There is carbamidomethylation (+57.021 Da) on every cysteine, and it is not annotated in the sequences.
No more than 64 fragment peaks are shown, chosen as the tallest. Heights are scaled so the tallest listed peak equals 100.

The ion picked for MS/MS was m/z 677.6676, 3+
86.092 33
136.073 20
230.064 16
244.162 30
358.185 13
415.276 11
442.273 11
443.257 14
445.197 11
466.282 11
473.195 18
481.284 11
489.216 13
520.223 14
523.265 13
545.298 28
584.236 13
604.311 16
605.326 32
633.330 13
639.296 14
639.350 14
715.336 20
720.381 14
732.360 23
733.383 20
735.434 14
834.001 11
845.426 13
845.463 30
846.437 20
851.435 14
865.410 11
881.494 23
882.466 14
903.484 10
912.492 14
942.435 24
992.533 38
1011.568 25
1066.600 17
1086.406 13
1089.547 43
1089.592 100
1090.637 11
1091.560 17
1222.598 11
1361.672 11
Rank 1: LAYFSSCIPFLQSCLPK
Certainty: probable
Modified residues: only the fixed ones
Monoisotopic mass: 2030.0005 Da
Error: -9.6 ppm
Cleavages seen: 6 of 16
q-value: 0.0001
Observed mass: 2029.981 Da
Fragment ions:
ion	m/z
imm Y	136.073
y2	244.162
int(LQSC)	489.216
y9++	545.298
y5	604.311
y6-NH3	715.336
y6	732.360
y7	845.463
b8	942.435
y8	992.533
y9	1089.592

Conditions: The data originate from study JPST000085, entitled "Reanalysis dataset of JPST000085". Taxonomy: Homo sapiens. The sample: strain: 585A1 induced pluripotent stem cell line; material: cells. Digestion of the proteins employed trypsin. Measured on TripleTOF 5600.